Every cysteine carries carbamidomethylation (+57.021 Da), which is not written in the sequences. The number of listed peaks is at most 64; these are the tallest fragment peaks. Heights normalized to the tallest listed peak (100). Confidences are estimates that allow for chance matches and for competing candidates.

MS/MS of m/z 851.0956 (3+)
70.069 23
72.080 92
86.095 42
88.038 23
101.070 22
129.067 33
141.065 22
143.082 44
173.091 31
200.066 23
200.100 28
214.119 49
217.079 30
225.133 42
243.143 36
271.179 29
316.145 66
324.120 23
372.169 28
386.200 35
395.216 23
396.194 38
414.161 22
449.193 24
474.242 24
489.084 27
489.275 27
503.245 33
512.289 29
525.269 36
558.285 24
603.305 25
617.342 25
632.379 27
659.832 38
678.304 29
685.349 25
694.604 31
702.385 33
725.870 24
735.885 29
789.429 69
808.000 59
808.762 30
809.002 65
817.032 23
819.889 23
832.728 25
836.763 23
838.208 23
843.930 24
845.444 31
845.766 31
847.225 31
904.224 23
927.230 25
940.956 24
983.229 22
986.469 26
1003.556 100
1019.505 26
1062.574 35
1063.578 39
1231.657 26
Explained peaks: 72.080 (Imm-V), 86.095 (Imm-L/I), 88.038 (Imm-D), 217.079 (b2), 316.145 (b3), 395.216 (y6^2), 558.285 (b5), 659.832 (b11^2), 789.429 (y6), 940.956 (y15^2), 986.469 (b17-NH3^2), 1003.556 (y8)
Candidate: TDVNKIEEFLEETLTPEKYPR
Assignment confidence: fairly confident
PTMs: none | Elemental formula: C114H179N27O39 | Calculated monoisotopic mass: 2550.2853 Da | Mass error: -8.0 ppm | Explained intensity: 26% | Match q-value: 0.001 | Neutral mass: 2550.265 Da

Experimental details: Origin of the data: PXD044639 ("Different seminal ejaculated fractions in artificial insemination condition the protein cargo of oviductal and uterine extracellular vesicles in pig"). The sample material stems from Sus scrofa domesticus. Sample conditions: strain: Large White x Landrace crossbred sows; time: day 6 after onset of estrus or insemination; method: Agilent 6550 Q-TOF, reversed-phase C18, positive ESI, auto MS/MS. Protein cleavage by trypsin. Precursor fragmentation: CID.